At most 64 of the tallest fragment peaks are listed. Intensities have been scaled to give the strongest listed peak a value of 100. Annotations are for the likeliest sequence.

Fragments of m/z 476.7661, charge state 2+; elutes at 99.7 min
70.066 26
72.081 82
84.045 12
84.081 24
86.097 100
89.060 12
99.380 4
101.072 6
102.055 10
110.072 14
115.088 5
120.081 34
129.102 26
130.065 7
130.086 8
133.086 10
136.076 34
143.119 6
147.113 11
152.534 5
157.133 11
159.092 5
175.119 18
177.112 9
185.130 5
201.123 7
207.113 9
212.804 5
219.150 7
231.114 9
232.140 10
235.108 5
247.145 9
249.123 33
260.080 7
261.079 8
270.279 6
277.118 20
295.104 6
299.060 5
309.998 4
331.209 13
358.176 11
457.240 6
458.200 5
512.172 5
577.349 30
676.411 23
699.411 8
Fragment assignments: 175.119 y1 +R, 232.140 y2 +G, 331.209 y3 +V, 577.349 y5 +VF, 676.411 y6 +V, 277.118 b2 +EF, 358.176 b3-H2O, 457.240 b4-H2O, 102.055 a1, 249.123 a2, 72.081 Imm-V, 84.045 Imm-E-H2O, 120.081 Imm-F
Putative peptide: EFVVFVGR (0.99)
Chemical formula: C46H69N11O11; Calculated monoisotopic mass: 951.5178 Da; Backbone bonds with an ion: 5 of 7; Observed mass: 951.518 Da; Residues the ladder does not order: E1-F2, V4-F5

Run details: The analysed material came from Arabidopsis thaliana. The sample: material: seedlings; time: 8 days growth, 6 h biotin labelling; medium: liquid medium; extract: streptavidin-purified biotinylated proteins, on-bead trypsin digest. Digestion of the proteins employed trypsin. For these measurements the instrument was Q Exactive Plus.